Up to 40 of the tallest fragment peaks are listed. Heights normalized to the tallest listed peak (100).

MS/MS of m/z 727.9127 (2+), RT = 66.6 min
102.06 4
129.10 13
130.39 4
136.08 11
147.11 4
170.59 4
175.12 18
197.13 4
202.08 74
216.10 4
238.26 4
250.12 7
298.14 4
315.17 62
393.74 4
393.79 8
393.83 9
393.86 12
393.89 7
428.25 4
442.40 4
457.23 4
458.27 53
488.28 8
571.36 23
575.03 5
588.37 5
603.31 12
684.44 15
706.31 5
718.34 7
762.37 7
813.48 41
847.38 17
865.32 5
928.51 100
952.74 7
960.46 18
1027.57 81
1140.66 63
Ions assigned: Imm-E (102.06) | y1 (175.12) | internal-PV (197.13) | b2 (202.08) | b3-NH3 (298.14) | b3 (315.17) | b4 (428.25) | internal-LVDE (457.23) | y4 (458.27) | y5 (571.36) | y6 (684.44) | y7 (813.48) | y8 (928.51) | y9 (1027.57) | y10 (1140.66)
Putative peptide: SNILVDEIIPVSR
Estimated confidence: 99%
Modified residues: none
Mass error: -2.2 ppm
Explained intensity: 74%
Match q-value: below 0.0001
Protein: Golgi resident protein GCP60 (G4M014)
Protein's organism: Schistosoma mansoni
Precursor neutral mass: 1453.811 Da
Order taken from the database: S1-N2, P10-S12

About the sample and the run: Species sampled: Schistosoma mansoni. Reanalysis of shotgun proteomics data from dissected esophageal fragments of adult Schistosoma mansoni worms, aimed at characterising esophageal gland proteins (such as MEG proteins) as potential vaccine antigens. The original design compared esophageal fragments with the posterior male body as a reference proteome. Sample details: material: esophageal fragment of adult worm; time: adult, 45 days after mouse infection. Enzyme: trypsin. Instrument used: Q Exactive HF.